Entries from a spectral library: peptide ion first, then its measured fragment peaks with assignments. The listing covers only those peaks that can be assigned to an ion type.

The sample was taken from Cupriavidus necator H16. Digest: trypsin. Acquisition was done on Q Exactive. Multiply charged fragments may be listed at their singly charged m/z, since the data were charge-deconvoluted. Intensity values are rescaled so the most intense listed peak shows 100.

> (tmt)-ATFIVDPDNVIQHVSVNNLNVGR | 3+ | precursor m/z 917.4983
    110.072; 36 (H immonium)
    175.120; 7 (y1)
    209.141; 9 (int(HV-CO))
    213.088; 16 (int(DP))
    230.172; 12 (intact tag)
    232.142; 6 (y2)
    237.136; 7 (int(HV))
    273.214; 5 (a1)
    301.209; 11 (b1)
    327.132; 28 (int(PDN))
    328.116; 7 (int(DPD))
    402.257; 11 (b2)
    426.201; 10 (int(PDNV))
    442.160; 8 (int(DPDN))
    445.254; 5 (y4)
    521.331; 5 (a3)
    549.326; 27 (b3)
    634.414; 6 (a4)
    662.410; 38 (b4)
    761.479; 36 (b5)
    786.425; 11 (y7)
    876.506; 100 (b6)
    885.493; 9 (y8)
    972.525; 58 (y9)
    1071.593; 36 (y10)
    1088.585; 14 (b8)
    1202.628; 21 (b9)
    1208.653; 40 (y11)
    1301.698; 27 (b10)
    1318.698; 6 (y12-H2O)
    1319.686; 9 (y12-NH3)
    1336.712; 22 (y12)
    1414.778; 6 (b11)
    1449.795; 12 (y13)
    1874.985; 6 (y17)
Match probability: 0.99

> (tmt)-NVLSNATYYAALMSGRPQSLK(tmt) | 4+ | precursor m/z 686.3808
    136.077; 100 (Y immonium)
    230.172; 23 (intact tag)
    235.109; 6 (int(YA))
    344.216; 5 (b1)
    376.278; 18 (y1)
    443.284; 19 (b2)
    556.369; 24 (b3)
    576.394; 6 (y3)
    625.390; 5 (b4-H2O)
    643.400; 11 (b4)
    739.435; 6 (b5-H2O)
    757.444; 18 (b5)
    801.507; 20 (y5)
    828.482; 24 (b6)
    911.519; 57 (b7-H2O)
    929.529; 28 (b7)
    1014.631; 24 (y7)
    1074.583; 26 (b8-H2O)
    1092.594; 12 (b8)
    1101.664; 33 (y8)
    1232.704; 57 (y9)
    1345.788; 41 (y10)
    1416.825; 49 (y11)
    1487.863; 45 (y12)
    1650.925; 28 (y13)
    1813.989; 9 (y14)
Match probability: 0.99